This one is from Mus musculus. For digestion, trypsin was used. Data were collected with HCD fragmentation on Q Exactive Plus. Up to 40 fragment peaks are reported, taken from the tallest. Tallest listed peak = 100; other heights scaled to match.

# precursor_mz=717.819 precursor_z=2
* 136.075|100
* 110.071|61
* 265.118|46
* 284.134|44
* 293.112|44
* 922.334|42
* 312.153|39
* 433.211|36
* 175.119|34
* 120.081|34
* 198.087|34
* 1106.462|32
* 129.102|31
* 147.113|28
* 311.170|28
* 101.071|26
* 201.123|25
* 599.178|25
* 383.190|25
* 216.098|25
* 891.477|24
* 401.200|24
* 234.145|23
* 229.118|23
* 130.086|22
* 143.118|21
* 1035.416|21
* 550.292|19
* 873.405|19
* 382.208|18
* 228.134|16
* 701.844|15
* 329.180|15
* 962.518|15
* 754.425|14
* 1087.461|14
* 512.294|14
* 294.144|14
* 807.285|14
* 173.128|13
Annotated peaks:
| m/z | ion |
|---|---|
| 110.071 | Imm-H |
| 284.134 | y2 |
| 922.334 | y7 |
| 312.153 | b3-NH3 |
| 120.081 | Imm-F |
| 198.087 | b2-H2O |
| 1106.462 | y9 |
| 311.170 | b3-H2O |
| 101.071 | a1 |
| 383.190 | b4-NH3 |
| 216.098 | b2 |
| 1035.416 | y8 |
| 382.208 | b4-H2O |
| 329.180 | b3 |
Ranking:
- QSIAIDDC[Carbamidomethyl]TFHQ [0.90]
Formula: C60H91N17O22S
Explained intensity: 40%
Cleavages seen: 5 of 11
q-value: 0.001
Source protein: AP-2 complex subunit mu (Ap2m1, P84091)
Location: 239-250
Organism: Mus musculus
Neutral mass: 1433.623 Da
Peptide ends: one end was not made by the enzyme
Order taken from the database: Q1-S2, D6-F10, H11-Q12